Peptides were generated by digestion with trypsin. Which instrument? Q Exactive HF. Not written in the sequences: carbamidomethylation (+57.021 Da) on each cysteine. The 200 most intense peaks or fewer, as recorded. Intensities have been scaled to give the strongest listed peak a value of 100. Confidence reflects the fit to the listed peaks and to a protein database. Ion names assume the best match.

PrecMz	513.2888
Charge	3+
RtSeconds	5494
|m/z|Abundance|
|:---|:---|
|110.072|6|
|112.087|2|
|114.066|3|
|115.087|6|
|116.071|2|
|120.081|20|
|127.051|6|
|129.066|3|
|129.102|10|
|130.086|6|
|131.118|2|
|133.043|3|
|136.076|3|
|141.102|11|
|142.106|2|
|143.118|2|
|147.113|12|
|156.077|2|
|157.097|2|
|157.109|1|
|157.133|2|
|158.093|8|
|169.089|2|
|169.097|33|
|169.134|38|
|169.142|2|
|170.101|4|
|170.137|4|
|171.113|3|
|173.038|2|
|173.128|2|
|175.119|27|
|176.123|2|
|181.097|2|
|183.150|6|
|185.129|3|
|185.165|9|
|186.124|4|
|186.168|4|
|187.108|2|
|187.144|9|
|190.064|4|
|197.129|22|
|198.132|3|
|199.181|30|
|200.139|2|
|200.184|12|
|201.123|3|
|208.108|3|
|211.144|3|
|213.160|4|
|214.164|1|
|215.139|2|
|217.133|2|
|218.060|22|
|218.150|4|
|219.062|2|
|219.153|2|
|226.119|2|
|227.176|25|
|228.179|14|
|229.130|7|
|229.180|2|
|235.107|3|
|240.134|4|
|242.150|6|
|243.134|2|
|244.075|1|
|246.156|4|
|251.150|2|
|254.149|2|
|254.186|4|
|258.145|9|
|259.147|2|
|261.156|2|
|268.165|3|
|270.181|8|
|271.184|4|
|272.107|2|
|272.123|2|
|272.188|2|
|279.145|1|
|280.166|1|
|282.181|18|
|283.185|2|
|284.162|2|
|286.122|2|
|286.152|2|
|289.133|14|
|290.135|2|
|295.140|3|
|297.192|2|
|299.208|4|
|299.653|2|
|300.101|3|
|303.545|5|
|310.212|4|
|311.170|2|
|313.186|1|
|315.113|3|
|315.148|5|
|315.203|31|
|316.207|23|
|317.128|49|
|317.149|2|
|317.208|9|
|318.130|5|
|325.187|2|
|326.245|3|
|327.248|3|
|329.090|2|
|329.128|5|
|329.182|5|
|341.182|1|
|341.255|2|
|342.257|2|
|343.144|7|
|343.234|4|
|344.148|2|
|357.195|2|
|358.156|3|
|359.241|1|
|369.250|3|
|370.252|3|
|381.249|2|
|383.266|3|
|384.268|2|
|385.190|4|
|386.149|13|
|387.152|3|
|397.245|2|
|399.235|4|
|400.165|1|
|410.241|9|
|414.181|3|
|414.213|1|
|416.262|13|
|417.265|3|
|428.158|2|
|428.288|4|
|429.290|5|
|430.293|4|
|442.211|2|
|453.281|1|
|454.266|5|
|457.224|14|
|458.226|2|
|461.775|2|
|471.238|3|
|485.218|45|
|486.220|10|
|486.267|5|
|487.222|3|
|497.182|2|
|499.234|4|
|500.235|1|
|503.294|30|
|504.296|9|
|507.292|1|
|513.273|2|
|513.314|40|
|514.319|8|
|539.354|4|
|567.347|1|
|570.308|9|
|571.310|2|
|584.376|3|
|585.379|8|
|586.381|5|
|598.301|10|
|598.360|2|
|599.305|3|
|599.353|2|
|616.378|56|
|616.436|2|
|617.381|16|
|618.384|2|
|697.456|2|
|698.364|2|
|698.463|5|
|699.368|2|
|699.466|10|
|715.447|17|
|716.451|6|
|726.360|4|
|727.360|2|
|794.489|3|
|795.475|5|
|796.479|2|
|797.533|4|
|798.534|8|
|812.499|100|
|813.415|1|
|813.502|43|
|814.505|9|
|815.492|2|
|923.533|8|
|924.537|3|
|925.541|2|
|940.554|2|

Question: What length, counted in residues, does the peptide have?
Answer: Residues: 15.

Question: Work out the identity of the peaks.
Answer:
- y_1 +R, 175.119
- y_2 +A, 246.156
- y_3 +L, 359.241
- y_4 +G, 416.262
- y_5 +S, 503.294
- y_6 +L, 616.378
- y_7 +V, 715.447
- y_8 +P, 812.499
- y_9 +Q, 940.554
- b_2 +CG, 218.060
- b_3 +V, 317.128
- b_4 +P, 414.181
- b_5 +A, 485.218
- b_6 +I, 598.301
- b_7 +Q, 726.360
- y_1-18, 157.109
- y_1-17, 158.093
- y_2-17, 229.130
- y_4-17, 399.235
- y_5-17, 486.267
- y_6-17, 599.353
- y_8-18, 794.489
- y_8-17, 795.475
- y_9-17, 923.533
- y_9-18(2+), 461.775
- a_1, 133.043
- a_2, 190.064
- a_3, 289.133
- a_5, 457.224
- a_6, 570.308
- a_7, 698.364
- internal-GV-28, 129.102
- internal-PA-28, 141.102
- internal-GL-28, 143.118
- internal-GV, 157.097
- internal-AI-28, 157.133
- internal-PA, 169.097
- internal-VP-28, 169.134
- internal-GL, 171.113
- internal-LS-28, 173.128
- internal-AI, 185.129
- internal-VL-28, 185.165
- internal-VP, 197.129
- internal-LS, 201.123
- internal-VL, 213.160
- internal-QP, 226.119
- internal-LSG-18, 240.134
- internal-IQ, 242.150
- internal-GVP, 254.149
- internal-LSG, 258.145
- internal-VPA, 268.165
- internal-PAI, 282.181
- internal-PVL, 310.212
- internal-AIQ, 313.186
- internal-QPV, 325.187
- internal-SGLA, 329.182
- internal-VPAI, 381.249
- internal-PVLS, 397.245
- internal-PAIQ, 410.241
- internal-PVLSG, 454.266
- internal-PAIQP, 507.292
- internal-PVLSGL, 567.347
- immonium R-17, 112.087
- internal-PA-28 13C, 142.106
- internal-PA 13C, 170.101
- internal-VP-28 13C, 170.137
- y_1 13C, 176.123
- internal-VP 13C, 198.132
- internal-VL 13C, 214.164
- b_2 13C, 219.062
- internal-LSG 13C, 259.147
- internal-PAI 13C, 283.185
- a_3 13C, 290.135
- b_3 13C, 318.130
- y_4 13C, 417.265
- a_5 13C, 458.226
- b_5 13C, 486.220
- b_5 13C2, 487.222
- y_5 13C, 504.296
- a_6 13C, 571.310
- b_6 13C, 599.305
- y_6 13C, 617.381
- y_6 13C2, 618.384
- a_7 13C, 699.368
- y_7 13C, 716.451
- b_7 13C, 727.360
- y_8-17 13C, 796.479
- y_8 13C, 813.502
- y_8 13C2, 814.505
- y_9-17 13C, 924.537
- y_9-17 13C2, 925.541

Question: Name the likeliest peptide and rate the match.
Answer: CGVPAIQPVLSGLAR
Probability correct: 0.99
Probable second peptide in the scan: ILVLGVLPAK, charge 2, m/z 511.85; its peaks: y_1 147.113, y_2 218.150, b_2 227.176, y_3 315.203, b_3 326.245, y_4 428.288, y_6 584.376, y_7 697.456